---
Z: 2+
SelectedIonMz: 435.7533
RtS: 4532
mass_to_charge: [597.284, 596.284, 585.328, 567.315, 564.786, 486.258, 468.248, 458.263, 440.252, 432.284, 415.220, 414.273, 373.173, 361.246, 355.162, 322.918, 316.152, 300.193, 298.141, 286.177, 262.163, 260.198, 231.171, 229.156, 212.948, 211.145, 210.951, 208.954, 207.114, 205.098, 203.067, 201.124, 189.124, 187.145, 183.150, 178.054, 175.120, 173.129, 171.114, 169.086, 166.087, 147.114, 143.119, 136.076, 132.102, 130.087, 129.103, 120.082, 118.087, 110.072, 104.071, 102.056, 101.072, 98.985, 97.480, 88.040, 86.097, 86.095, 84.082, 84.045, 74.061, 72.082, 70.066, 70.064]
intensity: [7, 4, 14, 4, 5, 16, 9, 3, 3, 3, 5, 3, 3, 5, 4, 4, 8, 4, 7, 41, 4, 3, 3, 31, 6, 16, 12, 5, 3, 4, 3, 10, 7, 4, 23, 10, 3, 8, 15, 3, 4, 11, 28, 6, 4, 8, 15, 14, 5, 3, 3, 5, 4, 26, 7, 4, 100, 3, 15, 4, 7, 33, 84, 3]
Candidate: AVDSLVPIG [0.99]
Modifications: none; Molecular formula: C39H67N9O13; Share of listed intensity explained: 42%; Backbone bonds with an ion: 5 of 8; Precursor neutral mass: 869.492 Da; Peptide ends: one end was not made by the enzyme; Order not shown by the fragments: A1-V2, D3-S4, I8-G9
Assignments: 189.124 is y2 | 286.177 is y3 | 171.114 is b2 | 373.173 is b4 | 486.258 is b5 | 585.328 is b6 | 355.162 is b4-H2O | 468.248 is b5-H2O | 567.315 is b6-H2O | 143.119 is a2 | 458.263 is a5 | 298.141 is DSL-H2O internal | 300.193 is SLV internal | 316.152 is DSL internal | 415.220 is VDSL internal | 70.064 is imm(P) | 72.082 is imm(V) | 86.097 is imm(L/I) | 88.040 is imm(D)

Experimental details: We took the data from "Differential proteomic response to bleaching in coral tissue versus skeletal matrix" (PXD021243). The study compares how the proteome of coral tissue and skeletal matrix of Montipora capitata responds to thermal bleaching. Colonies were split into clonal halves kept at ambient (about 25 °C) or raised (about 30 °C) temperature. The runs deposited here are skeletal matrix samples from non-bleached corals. Experimental condition: organism: Montipora capitata; material: skeletal matrix; treatment: non-bleached. The enzyme used for digestion was trypsin. Acquisition: HCD on Q Exactive.